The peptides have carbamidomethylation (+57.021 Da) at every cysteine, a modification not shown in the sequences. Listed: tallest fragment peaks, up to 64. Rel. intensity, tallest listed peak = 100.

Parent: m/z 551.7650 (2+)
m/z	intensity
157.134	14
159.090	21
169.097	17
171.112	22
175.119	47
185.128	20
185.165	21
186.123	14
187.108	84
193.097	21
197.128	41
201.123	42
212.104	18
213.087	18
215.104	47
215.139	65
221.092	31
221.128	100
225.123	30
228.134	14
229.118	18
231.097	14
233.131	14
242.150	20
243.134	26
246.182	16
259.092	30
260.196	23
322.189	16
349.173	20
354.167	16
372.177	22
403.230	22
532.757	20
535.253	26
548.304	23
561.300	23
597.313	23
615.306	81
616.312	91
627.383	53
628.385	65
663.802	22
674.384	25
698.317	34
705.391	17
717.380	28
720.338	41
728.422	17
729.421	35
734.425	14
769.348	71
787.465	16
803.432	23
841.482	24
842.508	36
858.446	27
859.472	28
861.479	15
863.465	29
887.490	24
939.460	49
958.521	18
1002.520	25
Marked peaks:
y6: 769.35
y8: 939.46
y5: 698.32
b2: 221.09
y4: 535.25
Imm-W: 159.09
a2: 193.10
y3: 349.17
Best match: YGIAYWSDK
Certainty: 90%
Calculated mass: 1101.5131 Da
Backbone bonds with an ion: 6 of 8
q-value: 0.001
Protein: Threonine--tRNA ligase (thrS, O67583)
Termini: one end was not made by the enzyme

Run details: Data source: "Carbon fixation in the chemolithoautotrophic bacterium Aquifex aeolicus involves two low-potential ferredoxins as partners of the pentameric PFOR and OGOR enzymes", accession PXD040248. This sample is of Aquifex aeolicus origin. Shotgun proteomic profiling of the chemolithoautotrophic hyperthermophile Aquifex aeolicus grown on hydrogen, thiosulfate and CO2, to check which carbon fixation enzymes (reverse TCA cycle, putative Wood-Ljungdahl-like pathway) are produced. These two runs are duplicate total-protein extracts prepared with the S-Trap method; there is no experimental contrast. Experimental condition: strain: VF5; material: cells; medium: SME mineral medium with thiosulfate under H2/CO2; time: late exponential phase; extract: total protein extract (5% SDS), S-Trap digestion. Protease for the digest: trypsin. Acquired on Q Exactive with HCD.